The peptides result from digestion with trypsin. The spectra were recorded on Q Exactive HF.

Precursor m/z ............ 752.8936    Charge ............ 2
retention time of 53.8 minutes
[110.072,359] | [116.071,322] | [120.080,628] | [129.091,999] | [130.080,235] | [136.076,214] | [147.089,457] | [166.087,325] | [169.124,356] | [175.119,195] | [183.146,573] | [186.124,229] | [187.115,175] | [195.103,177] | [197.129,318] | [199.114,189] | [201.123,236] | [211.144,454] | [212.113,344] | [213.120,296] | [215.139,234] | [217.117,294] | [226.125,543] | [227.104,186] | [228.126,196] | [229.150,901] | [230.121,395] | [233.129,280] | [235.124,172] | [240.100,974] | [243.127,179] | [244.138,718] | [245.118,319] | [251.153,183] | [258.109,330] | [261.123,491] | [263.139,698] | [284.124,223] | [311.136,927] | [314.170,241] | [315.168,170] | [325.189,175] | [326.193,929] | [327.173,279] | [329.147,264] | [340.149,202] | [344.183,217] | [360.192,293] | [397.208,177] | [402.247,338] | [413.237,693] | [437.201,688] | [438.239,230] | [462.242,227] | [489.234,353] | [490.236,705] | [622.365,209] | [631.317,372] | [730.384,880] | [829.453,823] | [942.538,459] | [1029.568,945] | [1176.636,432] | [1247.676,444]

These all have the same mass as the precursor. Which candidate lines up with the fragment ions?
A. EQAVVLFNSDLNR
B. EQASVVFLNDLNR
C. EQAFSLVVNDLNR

C fits best.

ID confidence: secure, 99%
Marked peaks:
120.080 → Imm-F
175.119 → y1
240.100 → b2-H2O
258.109 → b2
311.136 → b3-H2O
329.147 → b3
402.247 → y3
631.317 → y5
730.384 → y6
829.453 → y7
942.538 → y8
1029.568 → y9
1176.636 → y10
1247.676 → y11